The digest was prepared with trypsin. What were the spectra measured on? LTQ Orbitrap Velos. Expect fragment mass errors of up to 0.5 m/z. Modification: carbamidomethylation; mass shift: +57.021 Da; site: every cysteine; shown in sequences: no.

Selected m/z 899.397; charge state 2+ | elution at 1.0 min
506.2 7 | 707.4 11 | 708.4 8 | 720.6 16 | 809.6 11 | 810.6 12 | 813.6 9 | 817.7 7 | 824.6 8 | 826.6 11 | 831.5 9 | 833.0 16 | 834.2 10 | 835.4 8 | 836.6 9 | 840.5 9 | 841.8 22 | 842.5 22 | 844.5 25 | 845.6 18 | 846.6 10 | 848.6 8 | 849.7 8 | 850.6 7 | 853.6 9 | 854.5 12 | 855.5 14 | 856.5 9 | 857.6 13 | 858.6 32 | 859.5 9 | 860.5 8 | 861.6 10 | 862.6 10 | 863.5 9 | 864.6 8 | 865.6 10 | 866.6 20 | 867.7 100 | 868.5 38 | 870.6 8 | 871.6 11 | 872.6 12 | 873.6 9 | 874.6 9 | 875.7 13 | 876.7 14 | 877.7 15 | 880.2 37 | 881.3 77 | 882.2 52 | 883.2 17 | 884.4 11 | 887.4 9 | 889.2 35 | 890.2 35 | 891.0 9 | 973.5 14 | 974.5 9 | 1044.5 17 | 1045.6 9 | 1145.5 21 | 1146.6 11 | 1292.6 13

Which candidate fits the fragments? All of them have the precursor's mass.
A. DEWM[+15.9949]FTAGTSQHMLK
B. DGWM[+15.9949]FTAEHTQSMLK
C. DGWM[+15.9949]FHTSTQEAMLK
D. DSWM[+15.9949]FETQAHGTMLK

Pick B, DGWM[+15.9949]FTAEHTQSMLK. Matched fragment ions of the b and y series: 3 for A, 11 for B, 8 for C and 2 for D.

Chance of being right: 0.99
Peak labels: 844.5 = y7, 1145.5 = y10, 1044.5 = y9, 973.5 = y8, 1292.6 = y11, 707.4 = y6, 1146.6 = y10 13C, 1045.6 = y9 13C, 974.5 = y8 13C, 813.6 = y13 2+, 506.2 = b4